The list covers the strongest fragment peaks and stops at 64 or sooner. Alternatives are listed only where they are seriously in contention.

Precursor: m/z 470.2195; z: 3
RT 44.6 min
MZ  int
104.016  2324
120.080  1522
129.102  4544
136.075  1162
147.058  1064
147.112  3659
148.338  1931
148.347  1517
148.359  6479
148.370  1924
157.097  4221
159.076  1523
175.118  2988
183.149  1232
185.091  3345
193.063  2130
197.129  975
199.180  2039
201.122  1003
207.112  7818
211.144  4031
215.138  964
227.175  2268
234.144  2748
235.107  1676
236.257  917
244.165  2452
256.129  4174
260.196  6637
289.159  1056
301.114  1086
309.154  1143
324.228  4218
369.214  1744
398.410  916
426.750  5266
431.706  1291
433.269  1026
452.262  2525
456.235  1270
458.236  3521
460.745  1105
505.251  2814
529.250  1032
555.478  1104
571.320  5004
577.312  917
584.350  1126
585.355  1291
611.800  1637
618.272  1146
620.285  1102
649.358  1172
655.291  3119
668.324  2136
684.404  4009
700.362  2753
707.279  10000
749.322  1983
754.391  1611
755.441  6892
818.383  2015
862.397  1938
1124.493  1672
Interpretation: VGQDFSDNKENR
Chance of being right: 0.99
Alternative assignments: n/a
PTMs: none; Chemical formula: C57H89N19O23; Matched intensity: 15%; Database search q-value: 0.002; Neutral mass: 1407.637 Da; Order not shown by the fragments: D4-F5, S6-E10
Annotation: 120.080 F immonium, 129.102 a2, 157.097 b2, 175.118 y1, 289.159 y2, 431.706 y7²⁺, 618.272 y10-NH3²⁺, 655.291 y11²⁺, 862.397 y7, 1124.493 y9

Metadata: Sample conditions: organism: Saccharomyces cerevisiae. Proteolysis was carried out with trypsin. Fragmentation = HCD.